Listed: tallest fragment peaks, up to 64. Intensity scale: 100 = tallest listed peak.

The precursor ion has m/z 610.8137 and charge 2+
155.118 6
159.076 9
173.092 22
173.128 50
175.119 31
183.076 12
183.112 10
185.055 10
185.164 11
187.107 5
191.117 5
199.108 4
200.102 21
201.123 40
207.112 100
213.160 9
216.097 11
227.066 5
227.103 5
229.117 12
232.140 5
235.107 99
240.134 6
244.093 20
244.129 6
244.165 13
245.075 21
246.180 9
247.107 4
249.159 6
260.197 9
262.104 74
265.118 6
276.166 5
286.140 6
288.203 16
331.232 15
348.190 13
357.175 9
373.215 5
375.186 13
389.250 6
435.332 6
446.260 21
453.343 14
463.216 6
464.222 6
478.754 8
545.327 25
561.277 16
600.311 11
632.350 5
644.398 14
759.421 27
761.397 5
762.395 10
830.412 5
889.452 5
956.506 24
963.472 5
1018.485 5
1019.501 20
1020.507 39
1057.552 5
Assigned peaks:
* 260.197 = y_2 +IK
* 331.232 = y_3 +A
* 446.260 = y_4 +D
* 545.327 = y_5 +V
* 644.398 = y_6 +V
* 759.421 = y_7 +D
* 963.472 = y_9 +GM(ox)
* 1020.507 = y_10 +G
* 561.277 = y_11^2+ +T
* 201.123 = b_2 +VT
* 956.506 = y_10-64
* 1057.552 = y_11-64
* 183.112 = b_2-18
* 240.134 = b_3-18
* 173.128 = a_2
* 216.097 = internal TGG
* 286.140 = internal VDA
Candidate peptides:
1. VTGGM(ox)DVVDAIK (0.99)
Chemical formula: C51H89N13O19S | Calculated mass: 1219.6118 Da | Intensity explained: 32% | Backbone bonds with an ion: 9 of 11 | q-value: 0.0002 | Protein: Peptidyl-prolyl cis-trans isomerase (SPO2233, Q5LR96) | Neutral mass: 1219.613 Da | Residues whose order the peaks leave open: G4-M5, I11-K12

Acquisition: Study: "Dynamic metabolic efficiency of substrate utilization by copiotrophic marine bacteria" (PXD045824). Species in the dataset: Alteromonas macleodii and Ruegeria pomeroyi DSS-3. Sample conditions: strain: DSS-3; material: cells; medium: acetate. Cleaved with trypsin. Recorded on Orbitrap Fusion.